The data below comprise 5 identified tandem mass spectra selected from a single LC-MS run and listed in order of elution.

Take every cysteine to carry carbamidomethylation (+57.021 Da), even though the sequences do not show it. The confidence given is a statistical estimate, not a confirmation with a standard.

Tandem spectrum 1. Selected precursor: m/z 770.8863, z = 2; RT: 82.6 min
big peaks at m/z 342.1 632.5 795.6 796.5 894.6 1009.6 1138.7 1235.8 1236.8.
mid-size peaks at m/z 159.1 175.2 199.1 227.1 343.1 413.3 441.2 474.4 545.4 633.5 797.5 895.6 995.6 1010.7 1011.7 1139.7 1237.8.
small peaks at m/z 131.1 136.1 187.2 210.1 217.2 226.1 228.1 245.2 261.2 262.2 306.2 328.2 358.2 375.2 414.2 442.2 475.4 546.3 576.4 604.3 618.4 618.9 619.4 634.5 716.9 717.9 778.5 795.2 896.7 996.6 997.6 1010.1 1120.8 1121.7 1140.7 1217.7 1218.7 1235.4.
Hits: {"TGFPEDVYSAVLSR": "99%"}
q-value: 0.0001 | Observed mass: 1539.758 Da
Peak assignments: 795.6 (y7) | 1235.8 (y11) | 1236.8 (y11 isotope) | 796.5 (y7 isotope) | 894.6 (y8) | 1138.7 (y10) | 1009.6 (y9) | 632.5 (y6) | 1139.7 (y10 isotope) | 895.6 (y8 isotope) | 633.5 (y6 isotope) | 159.1 (b2) | 175.2 (y1) | 545.4 (y5) | 474.4 (y4) | 375.2 (y3) | 618.4 (y11 2+) | 262.2 (y2) | 245.2 (y2-NH3) | 1120.8 (y10-H2O) | 306.2 (b3) | 1218.7 (y11-NH3) | 546.3 (y5 isotope) | 1217.7 (y11-H2O) | 136.1 (Y immonium) | 475.4 (y4 isotope) | 131.1 (a2) | 778.5 (y7-NH3)

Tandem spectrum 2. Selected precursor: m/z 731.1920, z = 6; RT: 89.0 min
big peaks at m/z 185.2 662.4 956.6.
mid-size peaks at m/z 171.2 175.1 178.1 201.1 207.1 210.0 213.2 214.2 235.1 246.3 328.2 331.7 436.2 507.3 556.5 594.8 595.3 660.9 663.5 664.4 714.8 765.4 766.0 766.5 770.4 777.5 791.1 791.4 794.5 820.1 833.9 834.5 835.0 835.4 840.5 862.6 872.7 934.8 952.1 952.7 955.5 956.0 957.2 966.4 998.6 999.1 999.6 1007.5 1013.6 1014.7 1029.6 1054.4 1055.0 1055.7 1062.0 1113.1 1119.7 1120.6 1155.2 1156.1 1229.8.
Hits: {"VLDSFSNGVQHLDDLKGTFAELSELHCDKLHVDPENFR": "90%"}
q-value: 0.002 | Observed mass: 4381.108 Da
Peak assignments: 185.2 (a2) | 662.4 (y5) | 765.4 (y12 2+) | 663.5 (y5 isotope) | 833.9 (y13 2+) | 777.5 (y6) | 175.1 (y1) | 998.6 (y16 2+) | 213.2 (b2) | 952.1 (b26 3+) | 1155.2 (y19 2+) | 952.7 (y24 3+) | 1119.7 (y18 2+) | 1055.0 (y17 2+) | 1029.6 (b10-H2O or y26 3+) | 1013.6 (y8) | 328.2 (b3) | 507.3 (y8 2+) | 331.7 (y5 2+) | 436.2 (y3)

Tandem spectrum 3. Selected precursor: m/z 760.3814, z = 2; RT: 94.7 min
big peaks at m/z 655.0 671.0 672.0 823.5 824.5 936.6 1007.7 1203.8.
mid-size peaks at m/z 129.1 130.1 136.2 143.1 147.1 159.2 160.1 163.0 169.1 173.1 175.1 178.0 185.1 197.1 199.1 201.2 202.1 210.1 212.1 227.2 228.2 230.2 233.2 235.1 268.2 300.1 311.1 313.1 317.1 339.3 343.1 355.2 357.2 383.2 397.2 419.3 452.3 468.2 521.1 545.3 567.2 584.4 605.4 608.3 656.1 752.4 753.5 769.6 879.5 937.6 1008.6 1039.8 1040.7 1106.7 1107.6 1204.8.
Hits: {"SNDPVAIAFADMLR": "99%"}
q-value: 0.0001 | Observed mass: 1518.748 Da
Peak assignments: 823.5 (y7) | 1007.7 (y9) | 1203.8 (y11) | 936.6 (y8) | 824.5 (y7 isotope) | 752.4 (y6) | 419.3 (y3) | 1204.8 (y11 isotope) | 937.6 (y8 isotope) | 1008.6 (y9 isotope) | 202.1 (b2) | 317.1 (b3) | 175.1 (y1) | 605.4 (y5) | 397.2 (b4-NH3) | 300.1 (b3-NH3) | 584.4 (b6) | 1106.7 (y10) | 753.5 (y6 isotope) | 185.1 (b2-NH3)

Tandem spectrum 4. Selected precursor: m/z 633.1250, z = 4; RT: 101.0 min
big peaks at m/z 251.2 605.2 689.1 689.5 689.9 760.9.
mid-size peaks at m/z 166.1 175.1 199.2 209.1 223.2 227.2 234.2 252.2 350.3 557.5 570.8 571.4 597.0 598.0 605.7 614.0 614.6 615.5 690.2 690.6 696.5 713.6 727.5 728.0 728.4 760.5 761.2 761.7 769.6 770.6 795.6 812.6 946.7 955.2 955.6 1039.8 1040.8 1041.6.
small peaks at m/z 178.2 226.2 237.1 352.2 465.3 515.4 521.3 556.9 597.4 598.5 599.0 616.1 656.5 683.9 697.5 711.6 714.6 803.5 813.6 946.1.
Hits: {"LHVDPENFRLLGNVLVVVLARR": "99%"}
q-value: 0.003 | Observed mass: 2528.471 Da
Peak assignments: 689.5 (y18 3+) | 251.2 (b2) | 760.9 (y20 3+) | 614.6 (y5) | 175.1 (y1) | 223.2 (a2) | 795.6 (y7-NH3) | 713.6 (y6) | 696.5 (b12 2+ or y6-NH3) | 812.6 (y7) | 614.0 (y16 3+) | 350.3 (b3) | 615.5 (y5 isotope) | 597.4 (y5-NH3) | 515.4 (y4) | 711.6 (y13 2+) | 813.6 (y7 isotope) | 465.3 (b4)

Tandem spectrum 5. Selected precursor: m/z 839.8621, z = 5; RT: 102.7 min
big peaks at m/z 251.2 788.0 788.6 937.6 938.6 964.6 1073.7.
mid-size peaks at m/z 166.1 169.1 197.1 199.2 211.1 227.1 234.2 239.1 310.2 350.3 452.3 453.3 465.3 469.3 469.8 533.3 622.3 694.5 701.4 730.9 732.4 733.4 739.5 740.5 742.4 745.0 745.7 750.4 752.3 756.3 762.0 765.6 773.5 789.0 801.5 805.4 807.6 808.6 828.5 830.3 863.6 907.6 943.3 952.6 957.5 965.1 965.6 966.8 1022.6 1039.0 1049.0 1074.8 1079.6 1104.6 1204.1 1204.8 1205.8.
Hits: {"LHVDPENFKLLGNVLVVVLARHHGSEFTPLLQAEFQK": "90%"}
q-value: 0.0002 | Observed mass: 4194.274 Da
Peak assignments: 251.2 (b2) | 1073.7 (y9) | 350.3 (b3) | 465.3 (b4) | 1074.8 (y9 isotope) | 1204.1 (y21 2+) | 739.5 (b13 2+) | 863.6 (y7) | 732.4 (y6-H2O) | 622.3 (y5) | 805.4 (b7) | 1049.0 (y18 2+) | 952.6 (b8) | 750.4 (y6) | 533.3 (y4-H2O)

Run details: Enzyme: trypsin. Peptides were fragmented with HCD. Expect fragment mass errors of up to 0.5 m/z.